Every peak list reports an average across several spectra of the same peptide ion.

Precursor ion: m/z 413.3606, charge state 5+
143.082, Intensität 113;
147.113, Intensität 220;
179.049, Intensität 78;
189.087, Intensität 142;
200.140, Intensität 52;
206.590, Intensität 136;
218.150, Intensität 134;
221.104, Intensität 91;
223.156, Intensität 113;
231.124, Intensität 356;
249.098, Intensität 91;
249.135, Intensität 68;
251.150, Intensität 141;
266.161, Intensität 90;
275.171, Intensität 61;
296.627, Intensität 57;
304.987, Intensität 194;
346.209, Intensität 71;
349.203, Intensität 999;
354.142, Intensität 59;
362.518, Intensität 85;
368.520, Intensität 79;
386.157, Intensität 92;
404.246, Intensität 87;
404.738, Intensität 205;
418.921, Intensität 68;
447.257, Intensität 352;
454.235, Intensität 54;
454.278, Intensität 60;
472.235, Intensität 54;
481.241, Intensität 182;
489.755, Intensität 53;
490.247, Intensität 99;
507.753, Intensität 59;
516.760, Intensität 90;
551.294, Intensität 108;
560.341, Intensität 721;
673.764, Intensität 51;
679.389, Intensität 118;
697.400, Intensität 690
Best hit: SEHEHC[Carbamidomethyl]GHGHQHEHGQC[Carbamidomethyl] [tentative]
Interpreted peaks:
- 179.049: y1
- 354.142: b3
- 189.087: a2

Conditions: Origin (species): Escherichia coli. Ions fragmented via HCD.